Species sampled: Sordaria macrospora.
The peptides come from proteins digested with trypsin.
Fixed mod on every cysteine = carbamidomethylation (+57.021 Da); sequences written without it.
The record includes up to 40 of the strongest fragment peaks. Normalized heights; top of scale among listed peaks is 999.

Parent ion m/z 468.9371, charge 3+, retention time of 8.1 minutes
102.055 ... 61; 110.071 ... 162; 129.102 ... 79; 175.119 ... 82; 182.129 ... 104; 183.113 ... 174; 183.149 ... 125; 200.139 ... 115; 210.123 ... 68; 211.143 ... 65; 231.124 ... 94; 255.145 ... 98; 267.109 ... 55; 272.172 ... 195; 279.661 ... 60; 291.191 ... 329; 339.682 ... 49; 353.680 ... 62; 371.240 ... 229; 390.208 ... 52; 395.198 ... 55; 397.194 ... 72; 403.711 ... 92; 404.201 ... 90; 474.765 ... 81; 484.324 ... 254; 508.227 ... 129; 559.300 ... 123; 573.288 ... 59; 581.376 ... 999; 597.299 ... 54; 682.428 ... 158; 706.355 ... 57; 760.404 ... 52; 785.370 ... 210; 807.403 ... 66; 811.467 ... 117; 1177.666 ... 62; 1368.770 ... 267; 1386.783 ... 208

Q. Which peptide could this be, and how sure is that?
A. QVTKHETPIVPR (99%)

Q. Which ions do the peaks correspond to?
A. y1+ at 175.119, y2+ at 272.172, y3+ at 371.240, y4+ at 484.324, y5+ at 581.376, y5++ at 291.191, y6+ at 682.428, y7+ at 811.467, y8++ at 474.765, y10+ at 1177.666, y2-NH3+ at 255.145, b2-H2O+ at 210.123, b6-NH3+ at 706.355, b6-NH3++ at 353.680, b7-NH3+ at 807.403, b7-H2O++ at 403.711, b7-NH3++ at 404.201, a2+ at 200.139, int PI-CO at 183.149, int PI at 211.143, int HE at 267.109, immonium E at 102.055, immonium H at 110.071

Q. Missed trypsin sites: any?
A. The missed-cleavage count is 1, with no cut after K4.

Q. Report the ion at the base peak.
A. The signal at m/z 581.376 corresponds to y5+, namely the last 5 residues (PIVPR), charge 1+.

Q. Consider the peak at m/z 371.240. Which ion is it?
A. The peak at m/z 371.240 comes from y3+, that is, the last 3 residues (VPR), charge 1+.

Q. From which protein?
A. AB hydrolase-1 domain-containing protein (SMACR_00373, A0A8S8ZJ94), residues 51 to 62.